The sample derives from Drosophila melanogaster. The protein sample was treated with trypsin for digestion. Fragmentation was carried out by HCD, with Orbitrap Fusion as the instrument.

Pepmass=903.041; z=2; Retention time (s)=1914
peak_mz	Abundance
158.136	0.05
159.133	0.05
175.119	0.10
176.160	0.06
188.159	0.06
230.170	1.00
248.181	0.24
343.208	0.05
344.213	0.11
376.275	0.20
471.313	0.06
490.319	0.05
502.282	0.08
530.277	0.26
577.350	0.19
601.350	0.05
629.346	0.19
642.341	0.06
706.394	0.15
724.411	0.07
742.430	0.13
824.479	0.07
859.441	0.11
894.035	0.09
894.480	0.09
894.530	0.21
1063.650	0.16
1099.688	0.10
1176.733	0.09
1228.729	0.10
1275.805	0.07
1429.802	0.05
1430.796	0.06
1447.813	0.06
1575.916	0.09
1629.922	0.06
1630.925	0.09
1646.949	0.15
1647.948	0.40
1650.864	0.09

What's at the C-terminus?
Lysine, written K.

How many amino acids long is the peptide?
It contains 10 residues.

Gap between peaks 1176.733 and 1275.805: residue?
A gap of 99.072 fits valine (V), residue mass 99.068.

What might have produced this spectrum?
* [+229.1629]-NGEVIK[+229.1629]ESNK[+229.1629] (99%)

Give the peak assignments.
376.28 → y1
490.32 → y2
577.35 → y3
706.39 → y4
1063.65 → y5
1176.73 → y6
1275.81 → y7
344.21 → b1
530.28 → b3
629.35 → b4
742.43 → b5
1099.69 → b6
1228.73 → b7
1429.80 → b9
502.28 → a3
601.35 → a4
894.04 → p-H2O++
894.53 → p-NH3++
230.17 → intact tag
1430.80 → b9 13C

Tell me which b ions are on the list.
b1, b3, b4, b5, b6, b7 and b9.

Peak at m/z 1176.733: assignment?
Assignment for m/z 1176.733: y6, i.e. the last 6 residues (IKESNK), charge 1+.